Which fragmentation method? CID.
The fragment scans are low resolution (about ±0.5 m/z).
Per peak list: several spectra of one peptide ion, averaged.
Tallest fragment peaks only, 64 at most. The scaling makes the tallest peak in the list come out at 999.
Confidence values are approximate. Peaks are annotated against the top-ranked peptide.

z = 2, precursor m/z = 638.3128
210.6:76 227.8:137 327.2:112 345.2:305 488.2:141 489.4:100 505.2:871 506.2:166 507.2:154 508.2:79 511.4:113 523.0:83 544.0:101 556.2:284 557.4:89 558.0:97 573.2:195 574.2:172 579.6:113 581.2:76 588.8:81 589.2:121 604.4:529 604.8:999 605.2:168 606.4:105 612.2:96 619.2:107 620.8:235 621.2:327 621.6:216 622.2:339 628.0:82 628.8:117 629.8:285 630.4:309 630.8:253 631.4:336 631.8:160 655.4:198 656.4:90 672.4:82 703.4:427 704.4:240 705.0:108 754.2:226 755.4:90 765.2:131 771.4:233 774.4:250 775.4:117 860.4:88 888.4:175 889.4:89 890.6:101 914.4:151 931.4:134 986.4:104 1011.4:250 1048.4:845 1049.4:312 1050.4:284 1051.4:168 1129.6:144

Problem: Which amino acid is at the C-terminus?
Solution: K, that is, lysine.

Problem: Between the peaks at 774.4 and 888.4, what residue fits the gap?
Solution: The observed gap, 114.0, agrees with the residue mass of asparagine (N), 114.0.

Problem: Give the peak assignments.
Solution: y3+ (345.2); y4+ (505.2); y5+ (604.4); y6+ (703.4); y7+ (774.4); y8+ (888.4); y9+ (1048.4); y10++ (588.8); b5+ (573.2); b6+ (672.4); b7+ (771.4); b8+ (931.4); b10+ (1129.6); y3-H2O+ (327.2); y4-NH3+ (488.2); b5-NH3+ (556.2); b8-NH3+ (914.4); b9-NH3+ (1011.4); y4+ isotope (506.2); y6+ isotope (704.4); y7+ isotope (775.4); y8+ isotope (889.4); y9+ isotope (1049.4)

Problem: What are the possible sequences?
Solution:
* VQC(+57.02)NAVVC(+57.02)PTK	99%

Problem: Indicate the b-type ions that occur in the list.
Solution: b5, b6, b7, b8 and b10.

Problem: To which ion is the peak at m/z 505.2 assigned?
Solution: m/z: 505.2 | Ion: y4+ | Description: the last 4 residues (CPTK), charge 1+